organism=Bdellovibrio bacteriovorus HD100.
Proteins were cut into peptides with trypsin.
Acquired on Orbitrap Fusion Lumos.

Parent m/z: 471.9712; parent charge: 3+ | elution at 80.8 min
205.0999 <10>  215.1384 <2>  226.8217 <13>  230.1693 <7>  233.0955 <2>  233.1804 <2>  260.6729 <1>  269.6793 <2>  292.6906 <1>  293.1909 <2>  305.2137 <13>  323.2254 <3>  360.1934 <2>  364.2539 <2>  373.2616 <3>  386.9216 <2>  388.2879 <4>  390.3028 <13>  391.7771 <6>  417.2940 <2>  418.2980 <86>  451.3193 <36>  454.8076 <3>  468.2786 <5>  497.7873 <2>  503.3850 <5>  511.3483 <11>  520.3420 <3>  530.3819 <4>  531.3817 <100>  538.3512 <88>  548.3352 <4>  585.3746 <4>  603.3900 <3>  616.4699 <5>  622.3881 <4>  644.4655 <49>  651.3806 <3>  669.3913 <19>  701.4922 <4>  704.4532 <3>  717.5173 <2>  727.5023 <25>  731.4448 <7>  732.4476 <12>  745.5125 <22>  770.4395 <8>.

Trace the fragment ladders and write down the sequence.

Precursor m/z 471.9712 at 3+ works out to 1412.892 Da neutral mass.

We read the y series from the C-terminus, starting from water plus a proton (19.018):
y1 451.3193: +432.3015 = K(+304.21)
y2 538.3512: +87.0319 = S
y3 669.3913: +131.0401 = M
y4 770.4395: +101.0482 = T
End of the y ladder to MH+: 643.46 = a gap (residues unknown)

Reading from the N-terminal end, the b series starts at a proton (1.007):
b1 418.2980: +417.2907 = L/I with the terminal +304.21
b2 531.3817: +113.0837 = L/I
b3 644.4655: +113.0838 = L/I
b4 745.5125: +101.0470 = T
From the end of the b ladder to the whole peptide (MH+, less water): 650.38 = a gap (residues unknown)

We match the spectrum to [TMTpro]-LLLTMSK[TMTpro], calculated mass 1412.892 Da. Note that the steps do not separate L from I.

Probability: 99%
Marked peaks: int(TM-CO) = 205.10, int(LT) = 215.14, int(TM) = 233.10, y2-H2O 2+ = 260.67, y2 2+ = 269.68, cleaved tag = 305.21, a1 = 390.30, b1 = 418.30, y1 = 451.32, a2 = 503.39, y2-H2O = 520.34, b2 = 531.38, y2 = 538.35, a3 = 616.47, b3 = 644.47, y3-H2O = 651.38, y3 = 669.39, a4 = 717.52, b4-H2O = 727.50, b4 = 745.51, y4 = 770.44